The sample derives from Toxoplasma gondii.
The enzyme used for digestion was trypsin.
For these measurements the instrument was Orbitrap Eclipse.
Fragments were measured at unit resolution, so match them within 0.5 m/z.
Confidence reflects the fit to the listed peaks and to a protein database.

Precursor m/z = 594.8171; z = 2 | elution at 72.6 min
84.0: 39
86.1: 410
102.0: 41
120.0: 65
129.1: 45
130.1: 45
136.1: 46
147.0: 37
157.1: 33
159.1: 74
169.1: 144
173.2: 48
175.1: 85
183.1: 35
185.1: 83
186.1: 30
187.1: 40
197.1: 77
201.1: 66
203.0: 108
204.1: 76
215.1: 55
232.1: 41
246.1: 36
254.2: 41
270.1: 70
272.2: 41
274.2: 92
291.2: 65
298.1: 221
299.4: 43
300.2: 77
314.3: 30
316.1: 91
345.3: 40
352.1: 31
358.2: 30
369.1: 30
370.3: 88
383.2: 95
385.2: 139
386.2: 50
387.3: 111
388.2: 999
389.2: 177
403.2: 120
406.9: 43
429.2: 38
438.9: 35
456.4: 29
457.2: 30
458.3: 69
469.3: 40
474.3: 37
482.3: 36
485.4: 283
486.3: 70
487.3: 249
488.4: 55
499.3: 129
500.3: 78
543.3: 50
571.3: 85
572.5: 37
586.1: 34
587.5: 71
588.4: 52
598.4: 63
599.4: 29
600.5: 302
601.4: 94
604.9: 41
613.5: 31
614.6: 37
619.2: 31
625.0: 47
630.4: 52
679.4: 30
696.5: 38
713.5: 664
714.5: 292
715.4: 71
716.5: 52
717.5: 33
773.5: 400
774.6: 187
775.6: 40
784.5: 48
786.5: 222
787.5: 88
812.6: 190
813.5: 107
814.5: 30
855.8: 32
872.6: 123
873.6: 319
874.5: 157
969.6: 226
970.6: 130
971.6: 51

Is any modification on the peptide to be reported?
No, none.

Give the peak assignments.
291.2 (y3 +SGK), 388.2 (y4 +P), 487.3 (y5 +V), 600.5 (y6 +I), 786.5 (y7 +W), 873.6 (y8 +S), 203.0 (b2 +DS), 316.1 (b3 +L), 403.2 (b4 +S), 274.2 (y3-NH3), 370.3 (y4-H2O), 469.3 (y5-H2O), 969.6 (y9-NH3), 185.1 (b2-H2O), 298.1 (b3-H2O), 385.2 (b4-H2O), 571.3 (b5-H2O), 175.1 (a2), 773.5 (a7), 86.1 (imm L/I), 159.1 (imm W), 389.2 (y4 13C), 488.4 (y5 13C), 572.5 (b5-H2O 13C), 601.4 (y6 13C), 787.5 (y7 13C), 874.5 (y8 13C), 970.6 (y9-NH3 13C)

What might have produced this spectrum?
1. DSLSWIVPSGK, very strong, 99%

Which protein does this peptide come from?
PH domain-containing protein (TGME49_202120, S8GEJ5), residues 738 to 748.